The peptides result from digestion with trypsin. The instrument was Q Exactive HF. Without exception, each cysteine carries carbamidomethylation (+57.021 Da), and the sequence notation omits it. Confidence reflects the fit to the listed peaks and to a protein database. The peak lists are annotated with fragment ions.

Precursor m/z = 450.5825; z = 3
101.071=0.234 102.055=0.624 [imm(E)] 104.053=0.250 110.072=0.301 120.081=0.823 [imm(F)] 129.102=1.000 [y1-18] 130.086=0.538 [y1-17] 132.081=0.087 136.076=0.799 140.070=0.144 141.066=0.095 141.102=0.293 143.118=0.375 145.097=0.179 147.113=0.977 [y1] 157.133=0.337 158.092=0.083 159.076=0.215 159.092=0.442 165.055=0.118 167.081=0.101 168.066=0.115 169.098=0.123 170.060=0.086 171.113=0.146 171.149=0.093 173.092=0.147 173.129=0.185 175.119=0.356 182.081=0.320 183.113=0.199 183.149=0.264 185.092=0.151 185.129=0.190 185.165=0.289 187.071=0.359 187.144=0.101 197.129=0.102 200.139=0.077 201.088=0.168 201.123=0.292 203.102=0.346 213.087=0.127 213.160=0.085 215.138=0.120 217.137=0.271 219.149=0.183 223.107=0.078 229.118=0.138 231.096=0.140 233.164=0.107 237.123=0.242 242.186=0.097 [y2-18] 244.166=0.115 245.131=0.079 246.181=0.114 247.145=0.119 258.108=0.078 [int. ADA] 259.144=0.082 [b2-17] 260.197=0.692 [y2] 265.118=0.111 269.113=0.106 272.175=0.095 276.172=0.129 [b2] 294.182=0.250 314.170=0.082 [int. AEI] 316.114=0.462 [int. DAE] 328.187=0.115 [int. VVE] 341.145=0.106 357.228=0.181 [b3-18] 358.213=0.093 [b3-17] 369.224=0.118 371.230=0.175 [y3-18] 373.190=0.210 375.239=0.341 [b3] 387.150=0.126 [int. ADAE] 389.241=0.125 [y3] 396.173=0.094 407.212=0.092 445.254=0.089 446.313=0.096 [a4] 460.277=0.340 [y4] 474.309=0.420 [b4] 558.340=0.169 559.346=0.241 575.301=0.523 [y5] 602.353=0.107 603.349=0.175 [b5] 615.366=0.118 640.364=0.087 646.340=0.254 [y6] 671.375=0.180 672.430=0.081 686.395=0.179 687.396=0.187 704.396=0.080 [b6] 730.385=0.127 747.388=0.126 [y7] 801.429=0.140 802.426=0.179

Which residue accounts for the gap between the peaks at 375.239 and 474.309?
That is a gap of 99.070, so it matches valine (V) (residue mass 99.068).

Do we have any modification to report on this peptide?
No modifications to list.

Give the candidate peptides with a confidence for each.
#1 KFVVETADAEIK (very high)

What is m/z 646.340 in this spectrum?
The signal at m/z 646.340 is annotated y6: the last 6 residues (ADAEIK), charge 1+.

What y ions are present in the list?
y1, y2, y3, y4, y5, y6 and y7.